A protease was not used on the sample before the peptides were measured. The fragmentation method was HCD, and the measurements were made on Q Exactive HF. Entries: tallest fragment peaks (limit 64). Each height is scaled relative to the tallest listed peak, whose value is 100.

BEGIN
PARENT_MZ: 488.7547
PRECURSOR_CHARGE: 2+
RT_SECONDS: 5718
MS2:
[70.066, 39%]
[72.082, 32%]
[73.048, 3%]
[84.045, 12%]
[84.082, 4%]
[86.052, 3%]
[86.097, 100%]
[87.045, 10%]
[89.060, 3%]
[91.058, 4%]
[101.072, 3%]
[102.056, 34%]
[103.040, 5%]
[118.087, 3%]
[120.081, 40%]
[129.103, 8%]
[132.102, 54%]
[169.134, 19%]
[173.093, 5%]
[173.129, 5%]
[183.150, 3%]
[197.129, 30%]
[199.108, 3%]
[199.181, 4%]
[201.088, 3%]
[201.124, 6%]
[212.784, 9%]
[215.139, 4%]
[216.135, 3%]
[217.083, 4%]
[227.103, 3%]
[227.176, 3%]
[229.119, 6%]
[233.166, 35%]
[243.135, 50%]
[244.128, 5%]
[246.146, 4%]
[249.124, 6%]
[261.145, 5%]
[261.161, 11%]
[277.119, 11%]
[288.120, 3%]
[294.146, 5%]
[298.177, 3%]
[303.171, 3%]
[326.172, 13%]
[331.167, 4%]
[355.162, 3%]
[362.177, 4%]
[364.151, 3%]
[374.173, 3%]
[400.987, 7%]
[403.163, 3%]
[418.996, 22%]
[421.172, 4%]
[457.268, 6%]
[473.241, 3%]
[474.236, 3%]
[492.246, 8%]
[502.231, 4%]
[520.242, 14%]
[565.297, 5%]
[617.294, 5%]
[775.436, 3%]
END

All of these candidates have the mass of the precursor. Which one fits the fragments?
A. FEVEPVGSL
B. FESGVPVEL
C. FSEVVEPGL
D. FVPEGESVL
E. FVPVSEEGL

B, namely FESGVPVEL. For the b and y ions, the match counts are 2 for A, 8 for B, 2 for C, 2 for D and 1 for E.

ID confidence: 99%
Assigned peaks: {"Imm-P": 70.066, "Imm-V": 72.082, "Imm-E-18": 84.045, "Imm-L/I": 86.097, "Imm-E": 102.056, "Imm-F": 120.081, "y1": 132.102, "VP-28 internal": 169.134, "VP internal": 197.129, "VE-28 internal": 201.124, "ES internal": 217.083, "VE internal": 229.119, "y2-18": 243.135, "SGV internal": 244.128, "a2": 249.124, "y2": 261.145, "b2": 277.119, "PVE internal": 326.172, "b3": 364.151, "b4-18": 403.163, "b4": 421.172, "y4": 457.268, "a5": 492.246, "b5-18": 502.231, "b5": 520.242, "b6": 617.294}